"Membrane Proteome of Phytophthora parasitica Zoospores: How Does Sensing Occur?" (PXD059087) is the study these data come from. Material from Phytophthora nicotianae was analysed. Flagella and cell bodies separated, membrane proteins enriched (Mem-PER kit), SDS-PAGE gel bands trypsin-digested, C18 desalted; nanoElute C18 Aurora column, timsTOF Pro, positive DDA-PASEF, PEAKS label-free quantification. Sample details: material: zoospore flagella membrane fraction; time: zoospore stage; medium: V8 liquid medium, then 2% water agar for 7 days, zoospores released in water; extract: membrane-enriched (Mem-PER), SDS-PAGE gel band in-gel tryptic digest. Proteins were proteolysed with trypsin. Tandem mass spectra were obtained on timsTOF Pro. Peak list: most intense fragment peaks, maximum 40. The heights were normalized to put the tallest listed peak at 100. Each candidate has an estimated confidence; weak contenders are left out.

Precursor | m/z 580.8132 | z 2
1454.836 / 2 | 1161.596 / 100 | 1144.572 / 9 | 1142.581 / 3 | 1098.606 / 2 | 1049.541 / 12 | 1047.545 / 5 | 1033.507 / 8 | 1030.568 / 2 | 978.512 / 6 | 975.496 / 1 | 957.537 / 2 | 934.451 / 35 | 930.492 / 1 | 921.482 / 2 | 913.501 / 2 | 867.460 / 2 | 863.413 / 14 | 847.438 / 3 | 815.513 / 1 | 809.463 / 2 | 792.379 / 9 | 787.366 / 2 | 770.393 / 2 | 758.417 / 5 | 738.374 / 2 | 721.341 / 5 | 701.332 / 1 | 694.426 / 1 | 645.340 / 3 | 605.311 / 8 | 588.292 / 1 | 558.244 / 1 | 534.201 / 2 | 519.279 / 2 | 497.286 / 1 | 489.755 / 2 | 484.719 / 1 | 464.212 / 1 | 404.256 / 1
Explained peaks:
y4: 404.26
y5 +D: 519.28
y7 +SD: 721.34
y8 +A: 792.38
y9 +A: 863.41
y10 +A: 934.45
y11 +L: 1047.55
Hits:
1) ILAAASDDGSIK (confidence 99%)
Molecular formula: C49H85N13O19; Monoisotopic mass: 1159.6085 Da; Mass error: +2.9 ppm; Bond coverage: 7 of 11; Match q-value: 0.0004; Measured neutral mass: 1159.612 Da; Order not shown by the fragments: S6-D7, G9-K12